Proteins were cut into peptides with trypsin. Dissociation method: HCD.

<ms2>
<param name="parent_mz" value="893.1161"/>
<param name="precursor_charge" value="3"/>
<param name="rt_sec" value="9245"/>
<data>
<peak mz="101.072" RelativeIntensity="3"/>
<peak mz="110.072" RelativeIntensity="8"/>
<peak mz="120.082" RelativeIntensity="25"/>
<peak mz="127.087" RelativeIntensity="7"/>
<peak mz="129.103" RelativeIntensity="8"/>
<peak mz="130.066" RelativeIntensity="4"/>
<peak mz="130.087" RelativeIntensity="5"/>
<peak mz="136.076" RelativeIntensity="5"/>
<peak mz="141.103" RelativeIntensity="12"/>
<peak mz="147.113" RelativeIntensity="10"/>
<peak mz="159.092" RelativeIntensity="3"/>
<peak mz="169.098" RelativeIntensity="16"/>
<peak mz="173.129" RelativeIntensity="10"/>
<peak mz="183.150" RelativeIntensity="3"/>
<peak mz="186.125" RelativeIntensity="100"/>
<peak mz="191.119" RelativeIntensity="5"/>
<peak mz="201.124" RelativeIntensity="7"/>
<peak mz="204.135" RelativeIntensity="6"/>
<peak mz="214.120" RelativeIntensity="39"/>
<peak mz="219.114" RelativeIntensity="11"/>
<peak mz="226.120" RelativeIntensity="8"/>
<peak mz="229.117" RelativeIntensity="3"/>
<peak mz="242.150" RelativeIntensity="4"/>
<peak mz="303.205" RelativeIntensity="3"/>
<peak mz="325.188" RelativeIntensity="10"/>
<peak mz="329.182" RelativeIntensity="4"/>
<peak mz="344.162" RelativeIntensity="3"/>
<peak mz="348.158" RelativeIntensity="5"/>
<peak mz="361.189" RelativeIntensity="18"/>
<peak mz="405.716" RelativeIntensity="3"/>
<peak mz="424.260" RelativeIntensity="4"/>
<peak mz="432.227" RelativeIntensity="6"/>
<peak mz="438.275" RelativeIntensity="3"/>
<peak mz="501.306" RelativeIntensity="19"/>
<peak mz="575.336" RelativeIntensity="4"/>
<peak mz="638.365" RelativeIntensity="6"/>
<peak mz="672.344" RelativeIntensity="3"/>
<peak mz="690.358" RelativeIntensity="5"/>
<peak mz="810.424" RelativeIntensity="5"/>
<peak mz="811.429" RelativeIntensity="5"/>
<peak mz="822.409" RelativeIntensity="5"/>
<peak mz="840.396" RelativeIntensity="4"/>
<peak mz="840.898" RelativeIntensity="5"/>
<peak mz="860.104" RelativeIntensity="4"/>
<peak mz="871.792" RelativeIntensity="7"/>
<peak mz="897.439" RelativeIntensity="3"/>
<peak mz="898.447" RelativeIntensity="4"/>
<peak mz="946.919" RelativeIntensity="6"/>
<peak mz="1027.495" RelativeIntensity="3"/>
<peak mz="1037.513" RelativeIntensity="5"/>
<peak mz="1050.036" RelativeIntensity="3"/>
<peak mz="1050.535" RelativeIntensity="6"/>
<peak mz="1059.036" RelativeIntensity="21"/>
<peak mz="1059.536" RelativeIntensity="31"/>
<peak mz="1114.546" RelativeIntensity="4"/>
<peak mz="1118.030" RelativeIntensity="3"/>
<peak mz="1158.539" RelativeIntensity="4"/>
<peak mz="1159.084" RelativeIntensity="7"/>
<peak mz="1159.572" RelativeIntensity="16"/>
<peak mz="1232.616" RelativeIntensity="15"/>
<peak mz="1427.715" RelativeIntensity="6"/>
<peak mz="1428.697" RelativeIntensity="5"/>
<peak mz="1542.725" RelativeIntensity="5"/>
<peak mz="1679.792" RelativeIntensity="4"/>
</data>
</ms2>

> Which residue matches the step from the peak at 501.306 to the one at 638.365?
The interval measures 137.059 and matches histidine (H), residue mass 137.059.

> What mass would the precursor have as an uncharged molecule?
2676.326 Da, which is the difference m/z − 1.00728 multiplied by 3.

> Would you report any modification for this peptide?
Yes, the following: deamidation on N11.

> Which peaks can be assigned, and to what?
147.113 -> y1 +K; 204.135 -> y2 +G; 303.205 -> y3 +V; 501.306 -> y5 +PT; 638.365 -> y6 +H; 898.447 -> y8 +ME; 1027.495 -> y9 +E; 1158.539 -> y10 +M; 1427.715 -> y13 +GLV; 1542.725 -> y14 +N[Deamidated]; 1679.792 -> y15 +H; 840.396 -> y15^2; 1059.036 -> y19^2; 1159.084 -> y21^2 +AE; 1232.616 -> y22^2 +F; 214.120 -> b2 +NV; 361.189 -> b3 +F; 432.227 -> b4 +A; 129.103 -> y1-H2O; 130.087 -> y1-NH3; 242.150 -> y5-H2O^2; 1050.036 -> y19-H2O^2; 1114.546 -> y20-H2O^2; 344.162 -> b3-NH3; 186.125 -> a2; 173.129 -> int. TV-CO; 191.119 -> int. FA-CO; 201.124 -> int. TV; 219.114 -> int. FA; 226.120 -> int. PQ; 325.188 -> int. PQV; 348.158 -> int. FAE; 438.275 -> int. PQVL; 575.336 -> int. PQVLH; 690.358 -> int. PQVLHN[Deamidated]; 101.072 -> imm Q; 110.072 -> imm H; 120.082 -> imm F; 840.898 -> y15^2 iso1; 1050.535 -> y19-H2O^2 iso1; 1059.536 -> y19^2 iso1

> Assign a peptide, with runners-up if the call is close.
NVFAEPQVLHN[Deamidated]GLVMEMEHPTVGK, probability 99%

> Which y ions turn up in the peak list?
y1, y2, y3, y5, y6, y8, y9, y10, y13, y14, y15, y19, y21 and y22.

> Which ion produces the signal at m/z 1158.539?
m/z 1158.539 corresponds to y10, i.e. the last 10 residues (MEMEHPTVGK), charge 1+.

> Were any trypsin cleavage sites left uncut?
No missed sites.

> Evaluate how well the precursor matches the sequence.
Theoretical m/z = 893.1086, thus error = +8.4 ppm.